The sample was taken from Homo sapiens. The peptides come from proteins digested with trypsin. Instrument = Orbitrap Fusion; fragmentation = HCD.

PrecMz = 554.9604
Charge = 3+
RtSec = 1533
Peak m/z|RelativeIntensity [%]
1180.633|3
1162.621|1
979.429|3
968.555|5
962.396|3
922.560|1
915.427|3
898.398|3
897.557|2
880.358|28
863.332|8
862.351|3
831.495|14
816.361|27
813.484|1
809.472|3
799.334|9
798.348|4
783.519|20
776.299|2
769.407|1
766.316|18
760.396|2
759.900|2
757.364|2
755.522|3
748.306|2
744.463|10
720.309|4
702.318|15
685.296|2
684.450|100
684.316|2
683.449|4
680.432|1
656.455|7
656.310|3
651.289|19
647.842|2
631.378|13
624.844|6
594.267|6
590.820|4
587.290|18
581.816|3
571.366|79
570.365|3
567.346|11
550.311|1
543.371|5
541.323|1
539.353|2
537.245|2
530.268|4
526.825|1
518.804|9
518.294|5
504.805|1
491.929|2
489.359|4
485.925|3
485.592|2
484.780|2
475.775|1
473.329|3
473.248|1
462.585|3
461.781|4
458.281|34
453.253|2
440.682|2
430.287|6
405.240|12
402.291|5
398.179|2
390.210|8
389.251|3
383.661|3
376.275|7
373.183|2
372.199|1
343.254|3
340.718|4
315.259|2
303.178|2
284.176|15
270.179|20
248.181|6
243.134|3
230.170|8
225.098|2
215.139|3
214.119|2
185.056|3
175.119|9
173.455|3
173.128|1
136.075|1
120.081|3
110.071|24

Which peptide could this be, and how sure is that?
[TMT6plex]-IDILVNN[Deamidated]GGM[Oxidation]SQR - 0.99

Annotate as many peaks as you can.
b4 at 684.45, b3 at 571.37, b2 at 458.28, y8 at 880.36, y8-CH4SO at 816.36, b5 at 783.52, y6 at 651.29, y7 at 766.32, y6-CH4SO at 587.29, y7-CH4SO at 702.32, y1 at 175.12, y8-NH3 at 863.33, intact tag at 230.17, y3 at 390.21, a4 at 656.46, a2 at 430.29, y5 at 594.27, a3 at 543.37, y5-CH4SO at 530.27, y9 at 979.43, y9-CH4SO at 915.43, a5 at 755.52, y8-H2O at 862.35, y9-NH3 at 962.40, b1 at 343.25, y7²⁺ at 383.66, y8²⁺ at 440.68, y7-H2O at 748.31, b6 at 897.56, y4 at 537.25, int(VN) at 214.12, y3-NH3 at 373.18, y2 at 303.18, a1 at 315.26, y4-CH4SO at 473.25, y3-H2O at 372.20